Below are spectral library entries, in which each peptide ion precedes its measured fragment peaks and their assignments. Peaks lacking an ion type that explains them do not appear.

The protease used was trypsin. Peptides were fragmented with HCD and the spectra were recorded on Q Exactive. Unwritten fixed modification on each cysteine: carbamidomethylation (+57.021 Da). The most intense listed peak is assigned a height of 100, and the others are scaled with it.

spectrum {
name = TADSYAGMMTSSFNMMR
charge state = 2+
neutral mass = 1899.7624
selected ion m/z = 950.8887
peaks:
	[136.076,16.3] Y immonium
	[145.097,10.6] a2
	[173.092,19.3] b2
	[175.119,22.7] y1
	[251.102,8.0] int SY
	[288.118,18.8] b3
	[306.159,7.0] y2
	[357.140,10.9] b4-H2O
	[375.151,13.0] b4
	[510.218,10.7] a5
	[520.202,15.7] b5-H2O
	[538.212,8.8] b5
	[551.243,10.2] y4
	[591.239,14.8] b6-H2O
	[609.247,7.0] b6
	[648.260,10.7] b7-H2O
	[698.305,8.0] y5
	[779.298,9.5] b8-H2O
	[785.340,16.8] y6
	[872.373,34.7] y7
	[973.422,58.7] y8
	[1104.461,61.2] y9
	[1235.505,24.8] y10
	[1292.524,100.0] y11
	[1363.562,69.1] y12
	[1526.621,15.3] y13
	[1613.664,7.5] y14
}
Confidence in the match: 99%